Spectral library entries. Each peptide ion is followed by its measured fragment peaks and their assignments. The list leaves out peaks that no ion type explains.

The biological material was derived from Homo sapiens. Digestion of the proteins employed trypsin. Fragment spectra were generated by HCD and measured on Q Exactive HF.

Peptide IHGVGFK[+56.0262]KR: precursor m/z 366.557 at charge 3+
84.082	98	Imm-K-NH3
86.097	79	Imm-L/I
110.072	56	Imm-H
112.088	6	Imm-R-NH3
120.081	22	Imm-F
158.093	6	y1-NH3
175.119	63	y1
223.157	8	a2
244.174	8	y3++
251.151	20	b2
294.157	5	int(HGV)
303.215	19	y2
317.706	6	y4++
328.863	100	y8+++
346.216	24	y5++
351.177	9	int(HGVG)
395.751	7	y6++
424.262	33	y7++
487.335	19	y3
492.791	36	y8++
617.383	20	y4-NH3
634.404	5	y4
691.426	37	y5
790.493	6	y6
847.518	15	y7
Certainty: 90%

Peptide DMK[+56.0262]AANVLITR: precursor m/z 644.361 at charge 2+
115.088	4	int(AA-CO)
143.082	5	int(AA)
175.120	22	y1
219.081	14	a2
228.172	7	int(K[+56.0262]A-CO)
256.168	7	int(K[+56.0262]A)
276.168	13	y2
327.204	6	int(K[+56.0262]AA)
344.166	4	b6++
389.252	9	y3
413.188	5	b3-H2O
431.198	39	b3
502.240	5	b4
502.338	16	y4
521.321	7	y9++
601.404	6	y5
715.450	24	y6
786.489	54	y7
857.524	100	y8
1041.652	18	y9
Certainty: 90%